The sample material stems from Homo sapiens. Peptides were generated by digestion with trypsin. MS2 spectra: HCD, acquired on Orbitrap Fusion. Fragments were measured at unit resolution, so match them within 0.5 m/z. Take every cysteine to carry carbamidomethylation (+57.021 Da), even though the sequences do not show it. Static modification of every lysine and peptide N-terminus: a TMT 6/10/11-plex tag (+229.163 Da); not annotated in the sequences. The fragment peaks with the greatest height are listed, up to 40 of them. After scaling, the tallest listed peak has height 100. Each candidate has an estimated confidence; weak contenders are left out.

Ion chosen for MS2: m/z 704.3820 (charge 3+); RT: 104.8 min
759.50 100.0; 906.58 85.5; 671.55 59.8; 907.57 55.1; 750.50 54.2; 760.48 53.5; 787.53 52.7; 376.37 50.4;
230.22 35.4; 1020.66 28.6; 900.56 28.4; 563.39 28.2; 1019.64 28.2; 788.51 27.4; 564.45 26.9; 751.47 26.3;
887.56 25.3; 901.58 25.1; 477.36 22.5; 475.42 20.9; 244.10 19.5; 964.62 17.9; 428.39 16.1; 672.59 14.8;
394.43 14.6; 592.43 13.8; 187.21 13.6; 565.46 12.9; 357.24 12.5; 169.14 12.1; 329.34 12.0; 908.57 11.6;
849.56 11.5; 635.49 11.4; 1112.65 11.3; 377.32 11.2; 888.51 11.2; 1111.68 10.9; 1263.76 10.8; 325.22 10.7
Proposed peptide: VVSEDFLQDVS(+27.99)ASTK
Assignment confidence: 70%
Also possible: VVSEDFLQDVSAS(+27.99)TK (15%)
Protein's organism: Homo sapiens
Fragment annotation (first sequence):
759.50 100.0 b5; 906.58 85.5 b6; 671.55 59.8 unassigned; 907.57 55.1 b6 iso1; 750.50 54.2 y5; 760.48 53.5 b5 iso1; 787.53 52.7 unassigned; 376.37 50.4 y1;
230.22 35.4 unassigned; 1020.66 28.6 unassigned; 900.56 28.4 unassigned; 563.39 28.2 unassigned; 1019.64 28.2 b7; 788.51 27.4 unassigned; 564.45 26.9 y3; 751.47 26.3 y5 iso1;
887.56 25.3 unassigned; 901.58 25.1 unassigned; 477.36 22.5 y2; 475.42 20.9 unassigned; 244.10 19.5 unassigned; 964.62 17.9 y7; 428.39 16.1 b2; 672.59 14.8 unassigned;
394.43 14.6 unassigned; 592.43 13.8 unassigned; 187.21 13.6 unassigned; 565.46 12.9 y3 iso1; 357.24 12.5 unassigned; 169.14 12.1 unassigned; 329.34 12.0 b1; 908.57 11.6 unassigned;
849.56 11.5 y6; 635.49 11.4 y4; 1112.65 11.3 unassigned; 377.32 11.2 y1 iso1; 888.51 11.2 unassigned; 1111.68 10.9 unassigned; 1263.76 10.8 unassigned; 325.22 10.7 unassigned